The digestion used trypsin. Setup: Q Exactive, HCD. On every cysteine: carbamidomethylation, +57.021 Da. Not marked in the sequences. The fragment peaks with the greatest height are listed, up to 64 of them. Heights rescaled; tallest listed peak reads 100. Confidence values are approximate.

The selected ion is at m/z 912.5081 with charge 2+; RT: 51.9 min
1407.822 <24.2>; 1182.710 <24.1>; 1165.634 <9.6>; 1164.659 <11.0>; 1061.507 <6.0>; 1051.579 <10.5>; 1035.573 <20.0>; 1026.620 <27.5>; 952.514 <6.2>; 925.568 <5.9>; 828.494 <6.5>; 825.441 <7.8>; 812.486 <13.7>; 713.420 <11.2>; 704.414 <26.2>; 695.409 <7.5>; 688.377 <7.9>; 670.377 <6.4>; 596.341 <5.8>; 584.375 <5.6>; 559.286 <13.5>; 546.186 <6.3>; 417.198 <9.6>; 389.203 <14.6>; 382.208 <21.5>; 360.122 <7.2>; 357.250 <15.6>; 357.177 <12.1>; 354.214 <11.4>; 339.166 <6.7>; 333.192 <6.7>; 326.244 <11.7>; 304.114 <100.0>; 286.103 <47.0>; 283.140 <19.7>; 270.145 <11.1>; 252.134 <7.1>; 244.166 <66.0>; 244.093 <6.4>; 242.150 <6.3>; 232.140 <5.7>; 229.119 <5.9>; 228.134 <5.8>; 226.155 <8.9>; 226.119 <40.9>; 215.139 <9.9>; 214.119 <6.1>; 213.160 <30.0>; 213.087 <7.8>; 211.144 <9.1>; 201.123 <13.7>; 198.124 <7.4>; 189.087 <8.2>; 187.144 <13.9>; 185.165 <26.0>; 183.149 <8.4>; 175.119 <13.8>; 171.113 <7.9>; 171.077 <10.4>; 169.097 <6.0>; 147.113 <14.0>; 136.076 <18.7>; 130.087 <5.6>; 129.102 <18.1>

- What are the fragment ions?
  147.113: y1+ +K, 244.166: y2+ +P, 357.250: y3+ +L, 584.375: y5+ +QV, 713.420: y6+ +E, 812.486: y7+ +V, 925.568: y8+ +L, 1026.620: y9+ +T, 1182.710: y11+ +GV, 1407.822: y13+ +PQ, 704.414: y13++, 189.087: b2+ +TS, 304.114: b3+ +D, 417.198: b4+ +L, 129.102: y1-H2O+, 130.087: y1-NH3+, 226.155: y2-H2O+, 695.409: y6-H2O+, 171.077: b2-H2O+, 286.103: b3-H2O+, 389.203: a4+, 183.149: int LP-CO, 185.165: int LV-CO, 187.144: int TL-CO, 198.124: int PQ-CO, 201.123: int VT, 211.144: int LP, 213.160: int LV, 215.139: int TL, 226.119: int PQ, 228.134: int QV, 229.119: int DL, 283.140: int PQG, 339.166: int VEQ-H2O, 357.177: int VEQ, 382.208: int PQGV, 596.341: int PQGVTL

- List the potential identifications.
  TSDLPQGVTLVEQVLPK (firm, 99%)

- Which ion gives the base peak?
  m/z 304.114 = b3+; the first 3 residues (TSD), charge 1+.